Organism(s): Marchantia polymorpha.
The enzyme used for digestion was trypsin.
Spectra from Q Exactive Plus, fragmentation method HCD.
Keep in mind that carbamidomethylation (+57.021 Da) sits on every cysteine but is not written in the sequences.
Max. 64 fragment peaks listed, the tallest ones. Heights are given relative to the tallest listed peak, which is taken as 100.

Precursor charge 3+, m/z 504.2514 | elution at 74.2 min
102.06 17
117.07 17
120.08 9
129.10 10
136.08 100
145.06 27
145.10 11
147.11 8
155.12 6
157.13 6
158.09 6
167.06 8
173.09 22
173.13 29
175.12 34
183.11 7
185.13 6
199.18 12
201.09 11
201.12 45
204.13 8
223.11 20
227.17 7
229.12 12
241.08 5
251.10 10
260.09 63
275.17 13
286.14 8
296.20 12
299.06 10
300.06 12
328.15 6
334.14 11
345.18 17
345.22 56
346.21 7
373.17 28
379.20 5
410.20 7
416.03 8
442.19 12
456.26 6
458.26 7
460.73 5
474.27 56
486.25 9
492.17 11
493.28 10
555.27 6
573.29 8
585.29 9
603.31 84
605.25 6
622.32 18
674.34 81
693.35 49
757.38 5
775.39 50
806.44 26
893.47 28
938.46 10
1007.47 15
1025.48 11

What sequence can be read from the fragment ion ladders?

A neutral mass of 1509.732 Da follows from the precursor at m/z 504.2514 with charge 3+.

y ions read from the C-terminal end; the starting point is water plus a proton (19.018):
y1 175.12: +156.10 = R
y3 345.22: +170.10 = a gap, perhaps A + V, or G + L/I
y4 474.27: +129.05 = E
y5 603.31: +129.04 = E
y6 674.34: +71.03 = A
y7 775.39: +101.05 = T
y8 938.46: +163.07 = Y
y9 1025.48: +87.02 = S
Whole peptide (MH+) minus the last y ion: 485.26 = a gap (residues unknown)

b series, read from the N-terminus, starting from a proton (1.007):
b2 145.06: +144.05 = a gap, perhaps G + S
b3 260.09: +115.03 = D
b4 373.17: +113.08 = L/I
b5 486.25: +113.08 = L/I
b6 573.29: +87.04 = S

Together the steps give {144.05}DLLSYTAEE{170.10}R, with each open stretch written as its mass. L = Leu or Ile.

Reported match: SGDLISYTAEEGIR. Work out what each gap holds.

The gap of 144.05 is SG, calculated 144.053.
The gap of 170.10 is GI, calculated 170.106.
The whole peptide comes to 1509.731 Da, against 1509.732 measured.

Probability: 99%
Peak identities:
  175.12 y1
  345.22 y3
  474.27 y4
  603.31 y5
  674.34 y6
  775.39 y7
  938.46 y8
  1025.48 y9
  145.06 b2
  260.09 b3
  373.17 b4
  486.25 b5
  573.29 b6
  158.09 y1-17
  456.26 y4-18
  585.29 y5-18
  757.38 y7-18
  379.20 y7-18^2
  460.73 y8-18^2
  1007.47 y9-18
  555.27 b6-18
  117.07 a2
  345.18 a4
  458.26 a5
  145.10 int(TA-28)
  173.09 int(TA)
  173.13 int(IS-28)
  183.11 int(IS-18)
  199.18 int(LI-28)
  201.09 int(AE)
  201.12 int(IS)
  223.11 int(SY-28)
  227.17 int(LI)
  229.12 int(DL)
  251.10 int(SY)
  286.14 int(GDL)
  102.06 imm(E)
  136.08 imm(Y)